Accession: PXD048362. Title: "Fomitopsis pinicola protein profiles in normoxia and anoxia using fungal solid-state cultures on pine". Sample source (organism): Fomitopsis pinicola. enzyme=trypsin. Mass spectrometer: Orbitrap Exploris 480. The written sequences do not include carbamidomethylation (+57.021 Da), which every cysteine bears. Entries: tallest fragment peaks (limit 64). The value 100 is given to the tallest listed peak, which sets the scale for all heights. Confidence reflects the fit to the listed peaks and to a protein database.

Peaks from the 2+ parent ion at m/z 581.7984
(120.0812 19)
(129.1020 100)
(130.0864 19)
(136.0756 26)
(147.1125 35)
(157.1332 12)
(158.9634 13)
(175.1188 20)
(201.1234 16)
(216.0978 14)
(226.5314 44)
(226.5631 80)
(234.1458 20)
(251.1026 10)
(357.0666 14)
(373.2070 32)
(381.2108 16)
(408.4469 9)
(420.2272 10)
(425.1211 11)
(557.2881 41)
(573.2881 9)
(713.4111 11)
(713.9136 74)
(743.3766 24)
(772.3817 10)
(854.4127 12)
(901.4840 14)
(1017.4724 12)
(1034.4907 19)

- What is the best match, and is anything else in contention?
    KYQWPSPEK, 99%

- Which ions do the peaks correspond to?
  147.1125 y1, 373.2070 y3, 557.2881 y5, 743.3766 y6, 1034.4907 y8, 420.2272 b3, 129.1020 y1-H2O, 130.0864 y1-NH3, 854.4127 y7-NH3, 1017.4724 y8-NH3, 772.3817 b6-H2O, 573.2881 precursor-NH3^2, 136.0756 Imm-Y

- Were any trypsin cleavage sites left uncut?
  1 missed, following K1.